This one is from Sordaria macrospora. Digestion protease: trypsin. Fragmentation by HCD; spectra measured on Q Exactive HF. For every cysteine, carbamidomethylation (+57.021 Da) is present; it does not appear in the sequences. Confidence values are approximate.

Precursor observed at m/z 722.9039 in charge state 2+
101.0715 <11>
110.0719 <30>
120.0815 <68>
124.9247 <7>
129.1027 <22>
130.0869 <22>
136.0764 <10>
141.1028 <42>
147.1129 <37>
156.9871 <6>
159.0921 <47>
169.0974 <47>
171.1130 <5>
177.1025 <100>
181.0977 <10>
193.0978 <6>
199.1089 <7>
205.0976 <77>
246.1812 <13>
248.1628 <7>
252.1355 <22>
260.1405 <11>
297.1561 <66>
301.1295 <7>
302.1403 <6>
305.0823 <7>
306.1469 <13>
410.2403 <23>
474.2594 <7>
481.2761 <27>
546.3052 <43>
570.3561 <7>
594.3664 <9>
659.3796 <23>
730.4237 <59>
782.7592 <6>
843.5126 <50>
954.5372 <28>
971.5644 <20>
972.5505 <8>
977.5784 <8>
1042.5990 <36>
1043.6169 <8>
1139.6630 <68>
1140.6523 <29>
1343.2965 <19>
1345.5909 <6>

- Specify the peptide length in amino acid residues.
  It has 13 residues.

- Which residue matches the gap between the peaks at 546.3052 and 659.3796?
  The observed gap, 113.0744, agrees with the residue mass of leucine or isoleucine (L/I), 113.0841.

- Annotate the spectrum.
  101.0715 is imm. Q, 120.0815 is imm. F, 129.1027 is y1-H2O, 130.0869 is y1-NH3, 141.1028 is int. PA-CO, 147.1129 is y1, 159.0921 is imm. W, 169.0974 is int. PA, 171.1130 is int. TP-CO, 177.1025 is a2, 181.0977 is int. TP-H2O, 199.1089 is int. TP, 205.0976 is b2, 246.1812 is y2, 297.1561 is int. PAQ, 301.1295 is int. NW, 306.1469 is b3, 410.2403 is int. PAQL, 481.2761 is int. PAQLA, 546.3052 is y4, 659.3796 is y5, 730.4237 is y6, 843.5126 is y7, 954.5372 is y8-NH3, 971.5644 is y8, 1042.5990 is y9, 1139.6630 is y10

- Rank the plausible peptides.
  GFTPAQLAINWVK
How sure: 99%

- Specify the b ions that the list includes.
  b2 and b3.

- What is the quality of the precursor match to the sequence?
  Taking 722.9010 as the calculated m/z, the error equals +4.0 ppm.

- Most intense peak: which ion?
  m/z 177.1025 = a2; the first 2 residues (GF), charge 1+, minus CO.

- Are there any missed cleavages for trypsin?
  No missed sites.